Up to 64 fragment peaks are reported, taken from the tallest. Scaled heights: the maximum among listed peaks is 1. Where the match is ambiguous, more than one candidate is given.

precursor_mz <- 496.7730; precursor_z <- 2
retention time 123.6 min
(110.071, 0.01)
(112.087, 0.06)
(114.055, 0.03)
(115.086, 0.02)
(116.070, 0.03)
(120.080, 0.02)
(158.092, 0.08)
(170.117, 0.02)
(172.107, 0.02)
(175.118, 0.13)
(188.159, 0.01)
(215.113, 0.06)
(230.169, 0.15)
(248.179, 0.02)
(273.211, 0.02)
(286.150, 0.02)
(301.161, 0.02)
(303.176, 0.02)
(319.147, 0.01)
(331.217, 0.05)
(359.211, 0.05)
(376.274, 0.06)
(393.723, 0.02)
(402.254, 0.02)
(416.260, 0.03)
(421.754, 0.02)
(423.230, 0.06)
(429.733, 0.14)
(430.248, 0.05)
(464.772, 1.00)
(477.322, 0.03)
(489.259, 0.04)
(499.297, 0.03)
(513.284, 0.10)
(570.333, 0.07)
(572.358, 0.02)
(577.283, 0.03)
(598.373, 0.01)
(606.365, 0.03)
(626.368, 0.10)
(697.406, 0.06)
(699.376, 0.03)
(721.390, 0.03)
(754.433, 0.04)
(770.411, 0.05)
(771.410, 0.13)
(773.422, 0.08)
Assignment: (+229.16)-EAM(+15.99)LAGR (very high)
Modified residues: a TMT 6/10/11-plex tag on the N-terminus and oxidation on M3; Calculated mass: 991.5324 Da; Explained intensity: 68%; Cleavages seen: 5 of 6; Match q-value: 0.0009
Explained peaks:
m/z 112.087: imm R-NH3
m/z 158.092: y1-NH3+
m/z 175.118: y1+
m/z 215.113: y2-NH3+
m/z 230.169: cleaved tag
m/z 286.150: y3-NH3+
m/z 303.176: y3+
m/z 331.217: a1+
m/z 359.211: b1+
m/z 402.254: a2+
m/z 416.260: y4+
m/z 430.248: b2+
m/z 464.772: p-CH4SO++
m/z 499.297: y5-CH4SO+
m/z 513.284: b3-CH4SO+
m/z 570.333: y6-CH4SO+
m/z 577.283: b3+
m/z 626.368: b4-CH4SO+
m/z 697.406: b5-CH4SO+

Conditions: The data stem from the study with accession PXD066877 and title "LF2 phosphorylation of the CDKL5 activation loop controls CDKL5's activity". The sample material stems from Chlamydomonas reinhardtii. Sample details: method: TMT 6-plex, Q Exactive Plus. Enzymatic digestion was performed using trypsin. Fragmented using HCD.